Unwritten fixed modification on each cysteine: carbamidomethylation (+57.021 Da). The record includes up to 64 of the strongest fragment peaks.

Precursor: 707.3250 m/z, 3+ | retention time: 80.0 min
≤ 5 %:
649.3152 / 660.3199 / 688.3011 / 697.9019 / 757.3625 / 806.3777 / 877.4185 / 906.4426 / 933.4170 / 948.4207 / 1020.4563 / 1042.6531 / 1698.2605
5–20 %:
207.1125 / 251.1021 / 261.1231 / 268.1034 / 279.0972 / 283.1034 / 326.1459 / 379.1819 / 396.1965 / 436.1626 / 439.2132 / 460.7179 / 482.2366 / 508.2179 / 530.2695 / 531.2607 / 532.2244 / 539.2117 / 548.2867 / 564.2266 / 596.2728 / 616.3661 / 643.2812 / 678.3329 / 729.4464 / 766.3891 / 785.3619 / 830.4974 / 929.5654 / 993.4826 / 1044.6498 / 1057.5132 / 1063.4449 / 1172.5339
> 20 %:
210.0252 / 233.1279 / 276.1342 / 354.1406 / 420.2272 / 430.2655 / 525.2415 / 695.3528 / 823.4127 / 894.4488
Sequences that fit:
* (carb)-SHKEPYYDYAGAFQCLK: fairly confident
Modifications: carbamylation on the N-terminus
Formula: C96H134N24O29S
Explained intensity: 65%
Bond coverage: 12 of 16
Precursor neutral mass: 2118.953 Da
Order taken from the database: S1-H2, P5-Y6, C15-K17
Labelled peaks:
823.4127: y7
894.4488: y8
695.3528: y5
420.2272: y3
525.2415: b4
233.1279: internal PY-CO
276.1342: internal FQ
279.0972: internal YD
532.2244: b8++
531.2607: y4-NH3
251.1021: internal YD-CO
1057.5132: y9
766.3891: y6
261.1231: internal PY
548.2867: y4
268.1034: b2
539.2117: internal PYYD
1172.5339: y10
436.1626: internal FQC
439.2132: y8-NH3++
1063.4449: b8
508.2179: b4-NH3
785.3619: b6
396.1965: b3
678.3329: y5-NH3
757.3625: a6
948.4207: b7
806.3777: y7-NH3
877.4185: y8-NH3

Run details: organism=Salmo salar. Conditions of this sample: material: blood plasma. Cleaved with trypsin. The experiment used Q Exactive as its mass spectrometer.